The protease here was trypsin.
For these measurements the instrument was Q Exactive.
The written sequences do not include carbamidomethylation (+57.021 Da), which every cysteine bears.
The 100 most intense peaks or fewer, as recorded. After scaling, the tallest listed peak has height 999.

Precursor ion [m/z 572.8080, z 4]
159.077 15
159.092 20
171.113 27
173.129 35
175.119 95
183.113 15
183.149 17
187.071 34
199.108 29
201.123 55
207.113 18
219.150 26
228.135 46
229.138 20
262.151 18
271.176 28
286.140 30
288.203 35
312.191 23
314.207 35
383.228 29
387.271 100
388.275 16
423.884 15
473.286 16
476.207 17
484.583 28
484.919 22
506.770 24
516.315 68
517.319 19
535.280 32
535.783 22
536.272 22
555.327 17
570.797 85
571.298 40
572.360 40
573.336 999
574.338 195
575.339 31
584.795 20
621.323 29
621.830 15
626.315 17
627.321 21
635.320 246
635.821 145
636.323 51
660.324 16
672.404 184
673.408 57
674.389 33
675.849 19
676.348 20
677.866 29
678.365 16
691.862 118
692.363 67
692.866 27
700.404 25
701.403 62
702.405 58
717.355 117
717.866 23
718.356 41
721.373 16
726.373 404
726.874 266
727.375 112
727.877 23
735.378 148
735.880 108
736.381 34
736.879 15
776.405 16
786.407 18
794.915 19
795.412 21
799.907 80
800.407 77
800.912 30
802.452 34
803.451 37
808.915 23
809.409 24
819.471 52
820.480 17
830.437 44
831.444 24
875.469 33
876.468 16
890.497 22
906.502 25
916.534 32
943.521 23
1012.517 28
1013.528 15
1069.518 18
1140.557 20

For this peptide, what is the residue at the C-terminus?
Arginine, R.

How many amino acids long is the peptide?
The peptide has 22 residues.

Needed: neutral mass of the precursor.
M = (m/z − 1.00728) × 4 = 2287.203 Da.

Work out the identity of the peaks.
175.119 [y1], 288.203 [y2], 387.271 [y3], 516.315 [y4], 672.404 [y6], 819.471 [y7], 906.502 [y8], 199.108 [b2], 312.191 [b3], 383.228 [b4], 776.405 [b8], 875.469 [b9], 506.770 [b10^2], 535.280 [b11^2], 570.797 [b12^2], 635.320 [b13^2], 423.884 [b13^3], 691.862 [b14^2], 735.378 [b15^2], 808.915 [b16^2], 271.176 [y2-17], 555.327 [y5-18], 802.452 [y7-17], 626.315 [b13-18^2], 726.373 [b15-18^2], 799.907 [b16-18^2], 171.113 [a2], 159.077 [internal GE-28], 187.071 [internal GE], 228.135 [internal QV], 286.140 [internal VGE], 388.275 [y3 M+1], 517.319 [y4 M+1], 535.783 [b11^2 M+1], 571.298 [b12^2 M+1], 635.821 [b13^2 M+1], 636.323 [b13^2 M+2], 673.408 [y6 M+1], 692.363 [b14^2 M+1], 692.866 [b14^2 M+2], 726.874 [b15-18^2 M+1], 727.375 [b15-18^2 M+2], 727.877 [b15-18^2 M+3], 735.880 [b15^2 M+1], 736.381 [b15^2 M+2], 736.879 [b15^2 M+3], 800.407 [b16-18^2 M+1], 800.912 [b16-18^2 M+2], 820.480 [y7 M+1], 876.468 [b9 M+1]

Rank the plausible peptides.
1. TPIAGHAQVHGAELSFVGEVLR (99%)
Probably co-isolated: SLLLGALGEDR, 2+, precursor 572.32. Ions: 201.123 [b2], 314.207 [b3], 476.207 [y4], 717.355 [y7], 830.437 [y8], 943.521 [y9]